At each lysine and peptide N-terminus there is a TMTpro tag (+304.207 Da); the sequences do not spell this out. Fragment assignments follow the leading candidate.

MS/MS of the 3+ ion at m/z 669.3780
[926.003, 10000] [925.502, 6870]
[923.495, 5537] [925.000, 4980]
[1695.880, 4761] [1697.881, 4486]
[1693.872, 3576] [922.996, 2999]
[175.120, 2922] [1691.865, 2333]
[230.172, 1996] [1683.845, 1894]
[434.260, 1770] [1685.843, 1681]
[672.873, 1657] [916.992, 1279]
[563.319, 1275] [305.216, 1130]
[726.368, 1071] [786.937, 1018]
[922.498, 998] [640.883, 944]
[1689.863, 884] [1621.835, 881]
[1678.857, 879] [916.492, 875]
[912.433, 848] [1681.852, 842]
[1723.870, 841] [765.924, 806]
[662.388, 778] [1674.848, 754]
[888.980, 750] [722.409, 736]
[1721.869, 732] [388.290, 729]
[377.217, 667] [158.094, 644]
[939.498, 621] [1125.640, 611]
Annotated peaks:
| m/z | ion |
|---|---|
| 175.12 | y1 |
| 377.22 | y3 |
| 563.32 | y5 |
| 662.39 | y6 |
| 640.88 | y9²⁺ |
| 786.94 | y11²⁺ |
| 434.26 | b1 |
| 726.37 | b3 |
| 912.43 | b5 |
| 672.87 | b6²⁺ |
| 722.41 | b7²⁺ |
| 765.92 | b8²⁺ |
| 158.09 | y1-NH3 |
| 305.22 | cleaved tag |
Peptide call: EYEGEKVSVTTR
Assignment confidence: 99%
Mass error: +7.2 ppm
Bonds covered: 8 of 11
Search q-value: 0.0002
From protein: Serine beta-lactamase-like protein LACTB, mitochondrial (Lactb, Q9EP89)
Protein's organism: Mus musculus

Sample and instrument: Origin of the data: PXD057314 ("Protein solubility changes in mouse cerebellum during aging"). The biological material was derived from Mus musculus. Conditions of this sample: run type: fraction series; material: cerebellum; fraction: 54. Digested with trypsin. Precursors were fragmented using HCD; instrument: Orbitrap Exploris 480.